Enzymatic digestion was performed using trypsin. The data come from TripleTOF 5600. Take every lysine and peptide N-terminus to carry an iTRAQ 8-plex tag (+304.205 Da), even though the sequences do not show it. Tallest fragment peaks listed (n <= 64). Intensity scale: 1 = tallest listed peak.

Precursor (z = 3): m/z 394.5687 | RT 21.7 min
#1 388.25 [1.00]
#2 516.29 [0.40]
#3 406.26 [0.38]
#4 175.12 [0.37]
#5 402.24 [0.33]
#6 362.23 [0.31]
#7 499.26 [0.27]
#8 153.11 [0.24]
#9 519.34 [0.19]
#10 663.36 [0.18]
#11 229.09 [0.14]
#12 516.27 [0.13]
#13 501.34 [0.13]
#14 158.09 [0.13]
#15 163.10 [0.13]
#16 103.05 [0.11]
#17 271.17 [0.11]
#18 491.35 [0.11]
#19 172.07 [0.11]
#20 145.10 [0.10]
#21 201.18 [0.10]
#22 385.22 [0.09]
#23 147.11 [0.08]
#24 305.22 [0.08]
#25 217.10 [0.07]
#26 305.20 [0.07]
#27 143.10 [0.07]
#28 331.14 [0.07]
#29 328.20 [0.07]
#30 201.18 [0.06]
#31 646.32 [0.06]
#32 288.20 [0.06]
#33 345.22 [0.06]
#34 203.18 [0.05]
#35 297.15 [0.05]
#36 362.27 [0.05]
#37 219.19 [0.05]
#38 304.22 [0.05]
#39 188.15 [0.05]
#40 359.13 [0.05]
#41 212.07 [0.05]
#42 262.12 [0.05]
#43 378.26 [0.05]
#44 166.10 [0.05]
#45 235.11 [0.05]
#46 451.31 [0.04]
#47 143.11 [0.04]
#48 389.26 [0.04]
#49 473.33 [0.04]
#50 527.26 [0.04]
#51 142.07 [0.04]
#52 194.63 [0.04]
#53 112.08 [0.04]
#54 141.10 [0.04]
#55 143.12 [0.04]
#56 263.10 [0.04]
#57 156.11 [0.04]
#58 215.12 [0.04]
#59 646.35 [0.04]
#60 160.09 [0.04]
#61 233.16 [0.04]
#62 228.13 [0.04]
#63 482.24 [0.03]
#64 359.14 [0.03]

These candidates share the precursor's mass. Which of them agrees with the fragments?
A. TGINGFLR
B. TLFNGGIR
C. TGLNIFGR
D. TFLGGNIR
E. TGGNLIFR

B fits best. b and y ions matched to peaks: 3 for A, 8 for B, 2 for C, 5 for D and 2 for E.

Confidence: almost certain, 99%
Fragment ions: [(158.09, "y1-NH3"), (172.07, "internal NG"), (175.12, "y1"), (228.13, "internal GGI"), (229.09, "internal NGG"), (262.12, "internal FN"), (271.17, "y2-NH3"), (288.20, "y2"), (328.20, "y3-NH3"), (345.22, "y3"), (378.26, "a1"), (385.22, "y4-NH3"), (402.24, "y4"), (406.26, "b1"), (491.35, "a2"), (499.26, "y5-NH3"), (501.34, "b2-H2O"), (516.29, "y5"), (519.34, "b2"), (646.32, "y6-NH3"), (663.36, "y6")]